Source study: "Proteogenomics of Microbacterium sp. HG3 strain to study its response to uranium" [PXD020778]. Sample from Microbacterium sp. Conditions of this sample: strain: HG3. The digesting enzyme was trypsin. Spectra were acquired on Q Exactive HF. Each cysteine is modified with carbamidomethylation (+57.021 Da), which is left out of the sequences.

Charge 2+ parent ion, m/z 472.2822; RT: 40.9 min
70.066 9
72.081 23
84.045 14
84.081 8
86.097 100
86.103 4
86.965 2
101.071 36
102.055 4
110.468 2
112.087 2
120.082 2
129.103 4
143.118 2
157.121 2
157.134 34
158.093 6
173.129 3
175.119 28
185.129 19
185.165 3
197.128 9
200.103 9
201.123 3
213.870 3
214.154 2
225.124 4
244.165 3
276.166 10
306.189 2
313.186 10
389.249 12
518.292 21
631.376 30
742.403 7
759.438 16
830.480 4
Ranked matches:
#1 LAQLELTR, very high
Modifications: none; Chemical formula: C41H74N12O13; Calculated mass: 942.5498 Da; Error: +0.0 ppm; Intensity explained: 80%; Backbone bonds with an ion: 7 of 7
Fragment ions: 86.097: imm(L/I); 101.071: imm(Q); 157.134: a(2); 631.376: y(5); 175.119: y(1); 518.292: y(4); 185.129: b(2); 759.438: y(6); 84.045: imm(E-H2O); 389.249: y(3); 276.166: y(2); 313.186: b(3); 200.103: int AQ; 742.403: y(6)-NH3; 158.093: y(1)-NH3; 830.480: y(7); 102.055: imm(E); 112.087: imm(R-NH3)